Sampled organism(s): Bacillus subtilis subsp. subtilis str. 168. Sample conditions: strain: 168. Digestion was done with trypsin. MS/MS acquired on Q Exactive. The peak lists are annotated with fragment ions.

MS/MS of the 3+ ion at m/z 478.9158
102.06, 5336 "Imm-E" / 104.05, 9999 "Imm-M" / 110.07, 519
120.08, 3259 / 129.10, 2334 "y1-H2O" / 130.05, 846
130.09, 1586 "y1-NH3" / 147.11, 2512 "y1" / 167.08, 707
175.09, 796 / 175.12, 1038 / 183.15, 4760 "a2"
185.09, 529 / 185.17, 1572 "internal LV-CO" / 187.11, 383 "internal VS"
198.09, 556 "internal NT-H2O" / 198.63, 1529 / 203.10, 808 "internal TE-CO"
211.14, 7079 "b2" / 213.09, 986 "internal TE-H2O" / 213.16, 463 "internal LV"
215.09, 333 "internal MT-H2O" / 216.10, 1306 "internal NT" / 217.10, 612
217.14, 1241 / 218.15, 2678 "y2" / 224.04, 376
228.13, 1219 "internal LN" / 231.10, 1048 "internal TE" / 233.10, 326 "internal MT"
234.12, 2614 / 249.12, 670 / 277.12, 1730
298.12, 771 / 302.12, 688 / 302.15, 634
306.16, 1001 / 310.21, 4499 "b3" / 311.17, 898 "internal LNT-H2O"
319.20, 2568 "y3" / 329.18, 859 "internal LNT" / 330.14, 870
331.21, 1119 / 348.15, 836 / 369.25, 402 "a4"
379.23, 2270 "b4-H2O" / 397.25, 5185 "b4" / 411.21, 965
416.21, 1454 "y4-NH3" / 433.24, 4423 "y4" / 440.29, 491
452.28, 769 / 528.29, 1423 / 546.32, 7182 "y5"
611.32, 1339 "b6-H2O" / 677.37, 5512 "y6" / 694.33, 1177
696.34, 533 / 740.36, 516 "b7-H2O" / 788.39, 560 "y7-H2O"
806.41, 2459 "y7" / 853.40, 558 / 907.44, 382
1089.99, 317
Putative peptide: PLVSMTEMLNTAK
ID confidence: 0.99
Lower-ranked matches: nothing close
Mods: none | Elemental formula: C61H107N15O20S2 | Precursor mass error: -0.2 ppm | Cleavages seen: 10 of 12 | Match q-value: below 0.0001 | Taxon: Bacillus subtilis